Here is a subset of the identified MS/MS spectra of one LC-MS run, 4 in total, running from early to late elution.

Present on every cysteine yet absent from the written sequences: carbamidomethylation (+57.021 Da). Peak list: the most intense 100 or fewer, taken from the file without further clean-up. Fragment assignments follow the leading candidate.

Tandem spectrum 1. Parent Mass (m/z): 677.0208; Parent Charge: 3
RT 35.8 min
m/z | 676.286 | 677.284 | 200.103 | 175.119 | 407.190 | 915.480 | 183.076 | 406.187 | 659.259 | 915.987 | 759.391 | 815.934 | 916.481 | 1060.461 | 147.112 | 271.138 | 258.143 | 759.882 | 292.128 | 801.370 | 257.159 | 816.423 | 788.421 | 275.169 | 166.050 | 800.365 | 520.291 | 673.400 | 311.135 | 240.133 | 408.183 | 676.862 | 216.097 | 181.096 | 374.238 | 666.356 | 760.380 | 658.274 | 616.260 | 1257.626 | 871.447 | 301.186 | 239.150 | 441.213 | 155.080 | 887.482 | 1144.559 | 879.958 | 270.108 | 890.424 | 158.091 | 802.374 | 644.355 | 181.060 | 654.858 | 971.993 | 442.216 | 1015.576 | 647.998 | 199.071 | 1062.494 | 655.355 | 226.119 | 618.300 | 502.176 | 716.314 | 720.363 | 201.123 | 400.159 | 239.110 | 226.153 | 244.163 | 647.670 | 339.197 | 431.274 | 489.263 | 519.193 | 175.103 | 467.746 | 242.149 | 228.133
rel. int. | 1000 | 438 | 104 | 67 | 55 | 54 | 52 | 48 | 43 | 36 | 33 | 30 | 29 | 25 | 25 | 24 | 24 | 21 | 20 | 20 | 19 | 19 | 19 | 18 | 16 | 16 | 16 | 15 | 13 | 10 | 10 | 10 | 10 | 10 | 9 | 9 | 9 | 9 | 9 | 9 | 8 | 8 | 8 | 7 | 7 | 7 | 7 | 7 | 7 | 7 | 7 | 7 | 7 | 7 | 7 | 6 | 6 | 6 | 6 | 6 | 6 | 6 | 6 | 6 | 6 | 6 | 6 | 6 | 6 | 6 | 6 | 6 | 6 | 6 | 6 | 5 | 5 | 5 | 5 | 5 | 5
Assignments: y1 +K (147.11); y2 +Q (275.17); y3 +V (374.24); y4 +D (489.26); y5 +E (618.30); y11(2+) (666.36); y13(2+) +AD (759.39); y14(2+) +I (815.93); y15(2+) +Q (879.96); y16(2+) +A (915.48); b2 +AQ (200.10); b3 +A (271.14); y2-18 (257.16); y2-17 (258.14); y15-17(2+) (871.45); b2-17 (183.08); y16(2+)+i (915.99); y16(2+)+2i (916.48)
Suggested sequence: AQAQIADRLGCKVEDVQK, high, 99%
Theoretical neutral mass: 2028.0422 Da
Precursor error: -0.8 ppm
Cleavages seen: 10 of 17
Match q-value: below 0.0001
Precursor neutral mass: 2028.041 Da

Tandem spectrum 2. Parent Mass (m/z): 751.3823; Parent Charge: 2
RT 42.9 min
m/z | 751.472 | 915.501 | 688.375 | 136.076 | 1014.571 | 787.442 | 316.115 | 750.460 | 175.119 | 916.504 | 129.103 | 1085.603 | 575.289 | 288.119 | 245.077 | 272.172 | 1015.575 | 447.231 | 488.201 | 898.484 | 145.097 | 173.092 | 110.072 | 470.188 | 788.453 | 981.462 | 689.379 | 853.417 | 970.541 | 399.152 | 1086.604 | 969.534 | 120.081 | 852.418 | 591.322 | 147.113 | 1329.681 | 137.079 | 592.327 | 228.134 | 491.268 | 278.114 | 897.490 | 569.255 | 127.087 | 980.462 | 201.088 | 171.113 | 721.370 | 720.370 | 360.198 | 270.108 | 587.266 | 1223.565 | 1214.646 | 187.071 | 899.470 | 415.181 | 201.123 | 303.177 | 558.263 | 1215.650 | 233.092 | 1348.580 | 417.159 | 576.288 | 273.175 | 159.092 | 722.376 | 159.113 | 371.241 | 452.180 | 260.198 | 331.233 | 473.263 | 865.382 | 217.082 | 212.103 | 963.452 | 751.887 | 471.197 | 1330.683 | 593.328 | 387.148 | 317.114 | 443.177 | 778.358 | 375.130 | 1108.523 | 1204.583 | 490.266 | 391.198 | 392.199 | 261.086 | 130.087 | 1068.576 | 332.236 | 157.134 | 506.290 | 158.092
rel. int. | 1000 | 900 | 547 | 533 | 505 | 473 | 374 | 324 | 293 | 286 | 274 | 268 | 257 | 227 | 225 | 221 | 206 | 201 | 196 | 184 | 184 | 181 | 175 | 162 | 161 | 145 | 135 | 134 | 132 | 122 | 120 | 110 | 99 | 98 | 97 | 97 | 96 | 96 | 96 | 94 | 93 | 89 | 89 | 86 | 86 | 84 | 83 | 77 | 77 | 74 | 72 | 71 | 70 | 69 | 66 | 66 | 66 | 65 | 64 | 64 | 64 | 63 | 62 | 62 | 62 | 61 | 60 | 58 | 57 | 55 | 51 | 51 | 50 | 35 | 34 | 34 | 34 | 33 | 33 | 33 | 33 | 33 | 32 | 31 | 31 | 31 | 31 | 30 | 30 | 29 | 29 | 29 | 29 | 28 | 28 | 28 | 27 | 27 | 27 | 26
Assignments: y1 +R (175.12); y2 +Q (303.18); y3 +G (360.20); y4 +S (447.23); y5 +Q (575.29); y6 +I (688.38); y7 +V (787.44); y8 +Q (915.50); y9 +V (1014.57); y10 +A (1085.60); y11 +E (1214.65); y12 +D (1329.68); b2 +TA (173.09); b3 +D (288.12); b4 +E (417.16); b5 +A (488.20); b6 +V (587.27); y1-17 (158.09); y5-17 (558.26); y8-18 (897.49); y8-17 (898.48); y10-17 (1068.58); b3-18 (270.11); b4-18 (399.15); b5-18 (470.19); b6-18 (569.26); a2 (145.10); int AV (171.11); int AD (187.07); int EA (201.09); int DE-28 (217.08); int VQ (228.13); int DE (245.08); int ADE (316.12); int ADEA (387.15); int DEAV (415.18); y5+i (576.29); y6+i (689.38); y7+i (788.45); y8+i (916.50); y9+i (1015.58); y10+i (1086.60); y11+i (1215.65); y12+i (1330.68)
Suggested sequence: TADEAVQVIQSGQR, high, 99%
Theoretical neutral mass: 1500.7532 Da
Precursor error: -2.1 ppm
Cleavages seen: 12 of 13
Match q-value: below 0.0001
Taxon: Dreissena polymorpha
Precursor neutral mass: 1500.750 Da

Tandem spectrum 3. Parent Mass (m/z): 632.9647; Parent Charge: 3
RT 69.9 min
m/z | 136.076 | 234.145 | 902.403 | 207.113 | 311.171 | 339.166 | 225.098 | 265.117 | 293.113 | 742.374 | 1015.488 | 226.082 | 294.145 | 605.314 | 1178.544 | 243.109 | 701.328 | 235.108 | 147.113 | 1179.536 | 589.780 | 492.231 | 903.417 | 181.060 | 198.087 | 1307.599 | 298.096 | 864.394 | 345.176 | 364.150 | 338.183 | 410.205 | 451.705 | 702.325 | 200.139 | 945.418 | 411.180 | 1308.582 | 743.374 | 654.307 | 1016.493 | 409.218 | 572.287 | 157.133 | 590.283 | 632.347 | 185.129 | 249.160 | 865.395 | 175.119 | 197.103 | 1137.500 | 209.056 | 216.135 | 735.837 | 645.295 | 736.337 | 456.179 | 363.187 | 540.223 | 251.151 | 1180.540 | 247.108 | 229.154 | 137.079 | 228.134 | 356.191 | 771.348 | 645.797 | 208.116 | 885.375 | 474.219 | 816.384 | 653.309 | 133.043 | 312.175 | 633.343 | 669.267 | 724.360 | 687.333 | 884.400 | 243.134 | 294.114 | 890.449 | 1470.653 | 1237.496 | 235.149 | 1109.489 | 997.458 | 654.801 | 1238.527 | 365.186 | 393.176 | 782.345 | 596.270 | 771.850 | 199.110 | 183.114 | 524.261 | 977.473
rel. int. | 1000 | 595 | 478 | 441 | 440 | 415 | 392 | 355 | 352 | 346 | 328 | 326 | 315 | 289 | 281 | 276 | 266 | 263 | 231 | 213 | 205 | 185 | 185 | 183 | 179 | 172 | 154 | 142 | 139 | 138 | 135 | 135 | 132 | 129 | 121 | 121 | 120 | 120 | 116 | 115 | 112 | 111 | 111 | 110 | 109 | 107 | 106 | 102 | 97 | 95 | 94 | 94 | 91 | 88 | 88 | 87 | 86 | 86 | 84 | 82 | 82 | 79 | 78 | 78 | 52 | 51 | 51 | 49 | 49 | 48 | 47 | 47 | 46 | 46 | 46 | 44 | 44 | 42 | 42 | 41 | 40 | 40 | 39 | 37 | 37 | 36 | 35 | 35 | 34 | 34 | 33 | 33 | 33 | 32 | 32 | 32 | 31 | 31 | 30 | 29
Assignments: y1 +K (147.11); y2 +S (234.15); y3 +E (363.19); y4 +E (492.23); y5 +L (605.31); y6 +H (742.37); y7 +C (902.40); y7(2+) (451.71); y8 +L (1015.49); y9 +Y (1178.54); y9(2+) (589.78); y10 +E (1307.60); y10(2+) (654.31); y11 +Y (1470.65); y11(2+) (735.84); y12(2+) +A (771.35); y14(3+) +NI (590.28); b2 +QN (243.11); b3 +I (356.19); y2-18 (216.14); y3-18 (345.18); y4-18 (474.22); y6-18 (724.36); y7-18 (884.40); y7-17 (885.38); y10-18(2+) (645.30); b2-18 (225.10); b2-17 (226.08); b3-18 (338.18); b3-17 (339.17); b4-18 (409.22); b4-17 (410.21); b5-18 (572.29); b6-18 (701.33); b7-18 (864.39); b8-18 (977.47); b9-18 (1137.50); int IA-28 (157.13); int IA (185.13); int NI-28 (200.14); int AY-28 (207.11); int NI (228.13); int AY (235.11); int LE (243.13); int HL (251.15); int YE-28 (265.12); int YE (293.11); int CH (298.10); int AYE (364.15); int LCH (411.18); int YEY (456.18); int LCHL (524.26); int CHLE (540.22); imm C(cam) (133.04); imm Y (136.08); imm Y+i (137.08); int AY-28+i (208.12); y2+i (235.15); int YE+i (294.11); y10-18(2+)+i (645.80); y11(2+)+i (736.34); y6+i (743.37); y12(2+)+i (771.85); b7-18+i (865.40); y8+i (1016.49)
Suggested sequence: QNIAYEYLCHLEESK, high, 99%
Theoretical neutral mass: 1895.8724 Da
Precursor error: -0.0 ppm
Cleavages seen: 14 of 14
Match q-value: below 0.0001
Taxon: Dreissena polymorpha
Precursor neutral mass: 1895.872 Da

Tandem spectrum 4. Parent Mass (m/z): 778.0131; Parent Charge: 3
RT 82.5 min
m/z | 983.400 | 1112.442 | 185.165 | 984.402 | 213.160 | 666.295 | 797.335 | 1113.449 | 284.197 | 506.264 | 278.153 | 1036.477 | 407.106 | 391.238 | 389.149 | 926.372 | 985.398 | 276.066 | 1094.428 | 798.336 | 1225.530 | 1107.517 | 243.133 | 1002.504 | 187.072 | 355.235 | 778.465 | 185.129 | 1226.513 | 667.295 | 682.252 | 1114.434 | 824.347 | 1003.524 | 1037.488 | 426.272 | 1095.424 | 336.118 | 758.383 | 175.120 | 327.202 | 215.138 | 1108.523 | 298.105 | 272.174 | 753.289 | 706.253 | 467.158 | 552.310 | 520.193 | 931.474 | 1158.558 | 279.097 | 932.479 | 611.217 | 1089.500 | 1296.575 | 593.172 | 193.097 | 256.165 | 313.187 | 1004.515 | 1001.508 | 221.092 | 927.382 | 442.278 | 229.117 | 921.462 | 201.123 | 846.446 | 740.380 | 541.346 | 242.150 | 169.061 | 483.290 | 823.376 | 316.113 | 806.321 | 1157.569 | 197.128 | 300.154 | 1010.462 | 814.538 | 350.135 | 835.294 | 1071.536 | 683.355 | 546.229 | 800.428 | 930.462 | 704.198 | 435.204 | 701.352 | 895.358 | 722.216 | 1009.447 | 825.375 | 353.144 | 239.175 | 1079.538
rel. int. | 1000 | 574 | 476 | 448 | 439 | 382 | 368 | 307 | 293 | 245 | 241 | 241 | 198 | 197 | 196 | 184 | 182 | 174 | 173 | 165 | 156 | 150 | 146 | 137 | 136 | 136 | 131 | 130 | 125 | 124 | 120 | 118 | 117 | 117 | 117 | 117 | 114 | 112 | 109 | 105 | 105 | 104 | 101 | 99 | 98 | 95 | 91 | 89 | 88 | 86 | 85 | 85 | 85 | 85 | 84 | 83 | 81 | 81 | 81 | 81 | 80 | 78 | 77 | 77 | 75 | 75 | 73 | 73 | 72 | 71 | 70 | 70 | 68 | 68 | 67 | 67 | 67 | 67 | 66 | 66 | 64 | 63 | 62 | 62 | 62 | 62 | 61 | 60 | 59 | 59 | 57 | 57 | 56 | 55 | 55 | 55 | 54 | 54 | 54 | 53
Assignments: y2 +MK (278.15); y3 +L (391.24); y4 +D (506.26); y5 +C (666.30); y6 +M (797.34); y7 +E (926.37); y8 +G (983.40); y9 +E (1112.44); y10 +L (1225.53); y11 +A (1296.58); b2 +VL (213.16); b3 +A (284.20); b4 +A (355.24); b5 +A (426.27); b6 +G (483.29); b9 +SMG (758.38); b10 +Y (921.46); b11 +D (1036.48); b12 +A (1107.52); y9-18 (1094.43); b7-18 (552.31); b8-18 (683.36); b9-18 (740.38); b12-18 (1089.50); a2 (185.17); int LA (185.13); int DA (187.07); int GY-28 (193.10); int DL-28 (201.12); int LE-28 (215.14); int GY (221.09); int DL (229.12); int LE (243.13); int LAA (256.17); int CD (276.07); int YD (279.10); int EGE-18 (298.11); int DAL (300.15); int EGE (316.11); int LAAA (327.20); int GYD (336.12); int YDA (350.14); int CDL (389.15); int MCD (407.11); int MGYD (467.16); int MCDL (520.19); y5+i (667.30); y6+i (798.34); y7+i (927.38); y8+i (984.40); y8+2i (985.40); b11+i (1037.49); y9-18+i (1095.42); b12+i (1108.52); y9+i (1113.45)
Suggested sequence: VLAAAGSMGYDALEGEMCDLMK, high, 99%
Theoretical neutral mass: 2331.0255 Da
Precursor error: -3.4 ppm
Cleavages seen: 17 of 21
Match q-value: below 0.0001
Taxon: Dreissena polymorpha
Precursor neutral mass: 2331.017 Da

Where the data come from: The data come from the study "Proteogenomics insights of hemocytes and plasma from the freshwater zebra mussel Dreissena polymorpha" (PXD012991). Source species: Dreissena polymorpha. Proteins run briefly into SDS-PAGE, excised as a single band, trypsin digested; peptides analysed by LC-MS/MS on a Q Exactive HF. The proteins had been digested by trypsin.